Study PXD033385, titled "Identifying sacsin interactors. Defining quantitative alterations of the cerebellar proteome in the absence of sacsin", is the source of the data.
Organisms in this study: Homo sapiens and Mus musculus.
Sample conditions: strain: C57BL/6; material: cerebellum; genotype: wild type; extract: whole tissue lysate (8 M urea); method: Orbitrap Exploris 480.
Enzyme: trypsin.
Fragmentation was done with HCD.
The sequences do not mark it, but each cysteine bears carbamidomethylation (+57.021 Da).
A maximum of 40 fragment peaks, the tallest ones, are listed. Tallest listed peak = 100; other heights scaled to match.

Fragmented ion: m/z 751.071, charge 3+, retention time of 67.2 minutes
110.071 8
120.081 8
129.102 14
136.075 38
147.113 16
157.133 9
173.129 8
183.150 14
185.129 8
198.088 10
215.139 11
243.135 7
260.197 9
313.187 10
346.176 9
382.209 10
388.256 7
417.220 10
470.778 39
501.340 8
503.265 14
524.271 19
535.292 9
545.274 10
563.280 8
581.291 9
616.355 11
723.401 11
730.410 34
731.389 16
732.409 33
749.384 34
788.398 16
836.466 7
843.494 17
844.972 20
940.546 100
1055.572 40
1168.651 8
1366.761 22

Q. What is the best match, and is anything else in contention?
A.
1. LAQSYPAGPPTLDPINDLQLK (prob. 0.99)

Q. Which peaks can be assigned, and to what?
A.
mz,ion
129.102,y1-H2O
136.075,imm(Y)
147.113,y1
157.133,a2
185.129,b2
215.139,internal-TL
260.197,y2
313.187,b3
382.209,b4-H2O
388.256,y3
470.778,y8 2+
501.340,y4
524.271,internal-PPTLD
535.292,a5
545.274,b5-H2O
563.280,b5
723.401,y13-H2O 2+
730.410,y6
732.409,y13 2+
788.398,b8
843.494,y7
844.972,y16 2+
940.546,y8
1055.572,y9
1168.651,y10
1366.761,y12

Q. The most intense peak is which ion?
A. The peak at m/z 940.546 is assigned to y8, which represents the last 8 residues (PINDLQLK), charge 1+.